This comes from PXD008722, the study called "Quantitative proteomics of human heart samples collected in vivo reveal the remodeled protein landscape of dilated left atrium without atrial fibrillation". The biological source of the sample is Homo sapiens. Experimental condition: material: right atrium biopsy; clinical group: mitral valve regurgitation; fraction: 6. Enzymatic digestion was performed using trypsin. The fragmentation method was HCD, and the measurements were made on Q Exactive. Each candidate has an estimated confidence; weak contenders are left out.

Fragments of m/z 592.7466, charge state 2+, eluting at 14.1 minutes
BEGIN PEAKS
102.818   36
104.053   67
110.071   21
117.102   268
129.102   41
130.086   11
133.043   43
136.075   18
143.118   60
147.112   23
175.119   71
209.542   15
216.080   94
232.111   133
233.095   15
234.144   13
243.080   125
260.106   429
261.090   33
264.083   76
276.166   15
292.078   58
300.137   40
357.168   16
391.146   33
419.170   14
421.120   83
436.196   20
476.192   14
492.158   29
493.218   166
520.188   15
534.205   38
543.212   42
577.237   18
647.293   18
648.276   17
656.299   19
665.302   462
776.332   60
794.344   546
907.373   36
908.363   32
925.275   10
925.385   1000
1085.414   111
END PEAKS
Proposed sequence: VC(+57.02)MEATGC(+57.02)TR
ID confidence: 99%
Modified residues: carbamidomethylation on C2 and carbamidomethylation on C8
Chemical formula: C44H77N15O17S3
Bond coverage: 8 of 9
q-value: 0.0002
Source protein: Obscurin (OBSCN, Q5VST9)
Protein positions: 936-945
Observed mass: 1183.479 Da
Residues whose order the peaks leave open: A5-T6
Peak assignments: {"immonium M": 104.05, "immonium C(cam)": 133.04, "y1": 175.12, "a2": 232.11, "int. ME-CO": 233.10, "int. ME-H2O": 243.08, "b2": 260.11, "int. ME": 261.09, "int. C(+57.02)M-CO": 264.08, "y2": 276.17, "int. C(+57.02)M": 292.08, "b3": 391.15, "y3-NH3": 419.17, "int. C(+57.02)ME": 421.12, "y3": 436.20, "y4-NH3": 476.19, "int. C(+57.02)MEA": 492.16, "y4": 493.22, "b4": 520.19, "y9-H2O++": 534.21, "y9++": 543.21, "y5-NH3": 577.24, "y6-H2O": 647.29, "y6-NH3": 648.28, "y6": 665.30, "y7-H2O": 776.33, "y7": 794.34, "y8-H2O": 907.37, "y8-NH3": 908.36, "y8": 925.39, "y9": 1085.41}